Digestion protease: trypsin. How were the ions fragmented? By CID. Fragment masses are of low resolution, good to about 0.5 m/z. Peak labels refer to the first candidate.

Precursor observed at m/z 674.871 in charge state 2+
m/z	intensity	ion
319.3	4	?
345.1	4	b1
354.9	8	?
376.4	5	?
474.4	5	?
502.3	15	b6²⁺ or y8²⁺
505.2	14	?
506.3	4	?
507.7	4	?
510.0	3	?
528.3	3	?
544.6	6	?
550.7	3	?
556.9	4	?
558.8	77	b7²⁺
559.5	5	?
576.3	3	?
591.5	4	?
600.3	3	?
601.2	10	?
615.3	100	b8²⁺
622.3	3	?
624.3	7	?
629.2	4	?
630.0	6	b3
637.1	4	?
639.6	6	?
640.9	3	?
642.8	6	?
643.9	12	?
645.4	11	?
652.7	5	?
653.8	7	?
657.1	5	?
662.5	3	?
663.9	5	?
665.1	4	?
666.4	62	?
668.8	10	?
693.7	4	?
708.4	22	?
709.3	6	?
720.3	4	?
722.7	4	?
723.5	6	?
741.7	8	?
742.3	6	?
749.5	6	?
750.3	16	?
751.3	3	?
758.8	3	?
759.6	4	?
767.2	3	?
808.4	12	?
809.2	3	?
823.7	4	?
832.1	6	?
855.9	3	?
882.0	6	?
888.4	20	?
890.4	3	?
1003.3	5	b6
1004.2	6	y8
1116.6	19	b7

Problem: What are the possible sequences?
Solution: (+229.16)-DREEMLIIT [0.95]

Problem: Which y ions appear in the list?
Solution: y8.

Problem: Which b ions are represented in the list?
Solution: b1, b3, b6, b7 and b8.

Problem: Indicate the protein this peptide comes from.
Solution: Intraflagellar transport protein 22 homolog (Ift22, Q9DAI2), residues 177 to 185.

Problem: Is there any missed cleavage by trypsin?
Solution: Count: 1. Location: after R2.